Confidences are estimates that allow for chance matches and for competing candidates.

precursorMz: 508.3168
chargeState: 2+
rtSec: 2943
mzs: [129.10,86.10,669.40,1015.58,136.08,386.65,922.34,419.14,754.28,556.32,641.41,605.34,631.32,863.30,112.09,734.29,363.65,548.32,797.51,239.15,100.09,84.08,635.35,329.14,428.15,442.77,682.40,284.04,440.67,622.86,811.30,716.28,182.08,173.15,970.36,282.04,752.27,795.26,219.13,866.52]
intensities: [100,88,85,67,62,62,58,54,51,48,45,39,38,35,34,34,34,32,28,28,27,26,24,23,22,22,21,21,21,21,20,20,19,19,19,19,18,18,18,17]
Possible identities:
1) RASQLIKSI - 0.95
Share of listed intensity explained: 29% | Cleavages seen: 4 of 8 | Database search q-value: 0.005 | Protein: Unconventional myosin-Id (MYO1D, O94832) | Organism: Homo sapiens | Observed mass: 1014.619 Da | Residues the ladder does not order: R1-L5
Assigned peaks: 84.08 immonium K-17; 86.10 immonium L/I; 112.09 immonium R-17; 219.13 y2; 442.77 b8^2; 556.32 b5; 641.41 a6; 669.40 b6; 797.51 b7; 866.52 b8-18

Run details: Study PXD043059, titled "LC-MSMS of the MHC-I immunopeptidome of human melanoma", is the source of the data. Origin (species): Homo sapiens. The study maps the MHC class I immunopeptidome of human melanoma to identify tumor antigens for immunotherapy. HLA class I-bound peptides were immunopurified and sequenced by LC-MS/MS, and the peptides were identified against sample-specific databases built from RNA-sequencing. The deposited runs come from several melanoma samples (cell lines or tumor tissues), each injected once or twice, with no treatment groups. The sample: extract: MHC class I immunoprecipitated peptides. These peptides were analyzed without prior protease digestion. The instrument used was orbitrap.